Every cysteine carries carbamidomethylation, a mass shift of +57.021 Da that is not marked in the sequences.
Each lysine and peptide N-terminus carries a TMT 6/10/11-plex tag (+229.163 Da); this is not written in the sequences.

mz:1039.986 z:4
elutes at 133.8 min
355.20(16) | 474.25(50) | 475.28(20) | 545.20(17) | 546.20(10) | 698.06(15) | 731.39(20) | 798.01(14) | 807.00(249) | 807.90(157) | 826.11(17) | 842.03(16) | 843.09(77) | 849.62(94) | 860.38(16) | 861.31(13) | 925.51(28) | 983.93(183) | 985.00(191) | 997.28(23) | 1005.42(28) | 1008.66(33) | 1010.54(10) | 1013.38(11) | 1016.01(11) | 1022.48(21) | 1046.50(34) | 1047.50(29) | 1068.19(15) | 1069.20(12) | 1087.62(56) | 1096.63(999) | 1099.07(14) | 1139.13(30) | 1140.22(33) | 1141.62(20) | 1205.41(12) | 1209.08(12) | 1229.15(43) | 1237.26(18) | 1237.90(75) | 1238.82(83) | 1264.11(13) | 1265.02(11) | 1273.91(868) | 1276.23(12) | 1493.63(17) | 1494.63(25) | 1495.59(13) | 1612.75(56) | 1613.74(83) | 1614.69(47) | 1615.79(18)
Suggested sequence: VIPLAQDHEDENEEGGEVPWAPPEGSEAAEEAAPSDR, probability 90%
Elemental formula: C174[13C]4H267N46[15N]O68 | Calculated monoisotopic mass: 4155.8984 Da | Matched intensity: 17% | Bonds covered: 5 of 36 | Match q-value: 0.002 | Order not shown by the fragments: V1-E17, P19-W20, P22-A33, P34-R37
Assigned peaks:
474.25: y4
475.28: y4 isotope
807.00: y16²⁺
983.93: y19²⁺
1046.50: b17²⁺
1237.90: b20²⁺
1612.75: y16

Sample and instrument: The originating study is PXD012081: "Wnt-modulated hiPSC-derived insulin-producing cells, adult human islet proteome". The biological source of the sample is Homo sapiens. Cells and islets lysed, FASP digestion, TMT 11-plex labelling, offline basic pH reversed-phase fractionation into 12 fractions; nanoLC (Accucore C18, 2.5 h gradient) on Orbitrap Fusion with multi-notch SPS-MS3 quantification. Recorded for this sample: run type: fraction series; material: hiPSC-derived pancreatic endocrine cells and adult pancreatic islets (mixed in TMT pool); extract: basic pH reversed-phase peptide fraction. The proteins underwent trypsin digestion. Fragment spectra were generated by CID and measured on Orbitrap Fusion. Low-resolution MS/MS; allow 0.5 m/z on fragment masses.